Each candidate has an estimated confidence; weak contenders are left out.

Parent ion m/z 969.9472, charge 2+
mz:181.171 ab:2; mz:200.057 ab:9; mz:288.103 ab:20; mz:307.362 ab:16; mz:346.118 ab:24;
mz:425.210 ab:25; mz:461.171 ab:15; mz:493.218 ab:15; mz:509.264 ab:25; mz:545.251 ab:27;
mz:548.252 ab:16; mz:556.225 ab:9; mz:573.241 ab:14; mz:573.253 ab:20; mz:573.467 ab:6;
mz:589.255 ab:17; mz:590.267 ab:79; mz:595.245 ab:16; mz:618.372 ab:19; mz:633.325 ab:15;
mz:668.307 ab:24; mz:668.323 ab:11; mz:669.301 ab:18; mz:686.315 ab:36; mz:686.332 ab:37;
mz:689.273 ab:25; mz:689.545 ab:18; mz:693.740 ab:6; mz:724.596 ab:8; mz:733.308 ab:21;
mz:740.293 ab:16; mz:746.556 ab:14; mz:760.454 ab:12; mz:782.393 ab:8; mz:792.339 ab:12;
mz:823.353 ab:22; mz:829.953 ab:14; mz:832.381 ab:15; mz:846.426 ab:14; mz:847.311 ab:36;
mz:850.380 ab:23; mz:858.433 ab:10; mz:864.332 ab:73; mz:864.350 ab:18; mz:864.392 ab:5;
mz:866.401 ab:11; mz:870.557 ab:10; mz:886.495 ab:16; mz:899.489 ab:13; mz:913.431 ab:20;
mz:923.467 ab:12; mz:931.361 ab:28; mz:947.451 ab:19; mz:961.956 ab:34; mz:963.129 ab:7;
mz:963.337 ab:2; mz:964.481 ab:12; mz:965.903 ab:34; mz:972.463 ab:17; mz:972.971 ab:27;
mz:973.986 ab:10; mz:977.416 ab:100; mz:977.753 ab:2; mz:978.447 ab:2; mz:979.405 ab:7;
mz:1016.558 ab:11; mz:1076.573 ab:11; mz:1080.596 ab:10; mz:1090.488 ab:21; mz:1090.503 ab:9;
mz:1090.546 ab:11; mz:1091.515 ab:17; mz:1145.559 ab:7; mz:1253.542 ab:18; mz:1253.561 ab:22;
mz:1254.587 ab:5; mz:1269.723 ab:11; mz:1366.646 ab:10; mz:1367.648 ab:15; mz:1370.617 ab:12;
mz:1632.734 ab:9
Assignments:
| m/z | ion |
|---|---|
| 977.416 | y7+ |
| 590.267 | y4+ |
| 686.332 | b6+ |
| 847.311 | y6-NH3+ |
| 545.251 | a5+ |
| 346.118 | b3+ |
| 1253.561 | y9+ |
| 573.253 | b5+ |
| 669.301 | b6-NH3+ |
| 864.350 | y6+ |
| 832.381 | b7-NH3+ |
| 493.218 | y3+ |
| 1367.648 | y10+ iso1 |
| 668.323 | b6-H2O+ |
| 1366.646 | y10+ |
| 1090.503 | y8+ |
| 556.225 | b5-NH3+ |
| 1632.734 | b13+ |
Candidate: SEENILYLLC(cam)NPWC(cam)K
Match confidence: very high
Not ruled out: none found
Molecular formula: C86H131N21O26S2
Mass error: -11.2 ppm
Backbone bonds with an ion: 9 of 14
Neutral mass: 1937.880 Da

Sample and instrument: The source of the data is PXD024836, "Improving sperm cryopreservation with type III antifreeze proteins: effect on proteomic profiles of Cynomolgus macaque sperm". Conditions of this sample: organism: Macaca fascicularis; material: sperm. For digestion, trypsin was used. MS/MS acquired on timsTOF Pro.